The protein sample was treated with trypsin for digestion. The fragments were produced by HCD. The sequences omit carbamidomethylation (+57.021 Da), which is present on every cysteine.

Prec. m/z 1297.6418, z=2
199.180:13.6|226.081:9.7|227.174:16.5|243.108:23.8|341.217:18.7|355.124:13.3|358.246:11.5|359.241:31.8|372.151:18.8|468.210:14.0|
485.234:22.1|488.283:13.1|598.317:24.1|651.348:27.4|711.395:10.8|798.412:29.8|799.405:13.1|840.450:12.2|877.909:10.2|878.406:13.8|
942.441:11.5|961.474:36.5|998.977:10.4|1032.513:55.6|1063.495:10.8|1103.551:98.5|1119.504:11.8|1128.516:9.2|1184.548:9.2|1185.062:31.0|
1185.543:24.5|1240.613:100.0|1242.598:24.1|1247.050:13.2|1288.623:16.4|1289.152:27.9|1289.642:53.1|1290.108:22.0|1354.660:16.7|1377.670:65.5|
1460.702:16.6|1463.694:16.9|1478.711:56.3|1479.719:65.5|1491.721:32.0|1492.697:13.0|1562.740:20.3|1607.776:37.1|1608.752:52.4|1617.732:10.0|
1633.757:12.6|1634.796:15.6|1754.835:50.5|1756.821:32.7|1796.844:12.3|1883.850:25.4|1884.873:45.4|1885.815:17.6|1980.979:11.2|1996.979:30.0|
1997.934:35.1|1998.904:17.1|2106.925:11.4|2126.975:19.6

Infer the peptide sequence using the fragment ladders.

The precursor sits at m/z 1297.6418 with charge 2+, so the neutral mass is 2593.269 Da.

y ions read from the C-terminal end; the starting point is water plus a proton (19.018):
y(n) 359.241: +340.223 = unidentified residues
y(n) 488.283: +129.042 = E
y(n) 651.348: +163.065 = Y
y(n) 798.412: +147.064 = F
y(n) 961.474: +163.062 = Y
y(n) 1032.513: +71.039 = A
y(n) 1103.551: +71.038 = A
y(n) 1240.613: +137.062 = H
y(n) 1377.670: +137.057 = H
y(n) 1478.711: +101.041 = T
y(n) 1754.835: +276.124 = a gap that fits E + F (order open)
y(n) 1996.979: +242.144 = a gap that fits E + L/I, or K + N (order open)
What is left from the last y ion to MH+: 597.30 = unidentified residues

b ions read from the N-terminal end; the starting point is a proton (1.007):
b2 227.174: +226.167 = a mass that would fit L/I + L/I
b3 341.217: +114.043 = N
b5 598.317: +257.100 = a gap that fits A + W, or C(+57.02) + P, or E + Q (order open)
b6 711.395: +113.078 = L/I
b7 840.450: +129.055 = E
b(n) 1354.660: +514.210 = unidentified residues
b(n) 1491.721: +137.061 = H
b(n) 1562.740: +71.019 = A
b(n) 1796.844: +234.104 = a gap that fits A + Y, or F + S, or H + P (order open)

Sequence with mass gaps: [226.167 Da]N[257.100 Da]LE[276.124 Da]THHAAYFYE[340.223 Da]. Read L as L or I.

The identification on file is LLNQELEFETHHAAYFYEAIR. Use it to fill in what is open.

LL weighs 226.168, for the gap of 226.167.
QE weighs 257.101, for the gap of 257.100.
FE weighs 276.111, for the gap of 276.124.
AIR weighs 340.222, for the gap of 340.223.
The whole peptide comes to 2593.260 Da, against 2593.269 measured.

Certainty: 0.99
Fragment ions:
199.18  a2
227.17  b2
243.11  internal NQ
341.22  b3
359.24  y3
372.15  internal NQE
485.23  internal LNQE
488.28  y4
598.32  b5
651.35  y5
711.40  b6
798.41  y6
840.45  b7
877.91  y14(2+)
878.41  y14(2+)+i
942.44  y15(2+)
961.47  y7
998.98  y16(2+)
1032.51  y8
1063.50  y17(2+)
1103.55  y9
1184.55  y19(2+)
1240.61  y10
1288.62  parent-18(2+)
1354.66  b11
1377.67  y11
1460.70  y12-18
1478.71  y12
1479.72  y12+i
1491.72  b12
1562.74  b13
1607.78  y13
1754.84  y14
1796.84  b15
1883.85  y15
1996.98  y16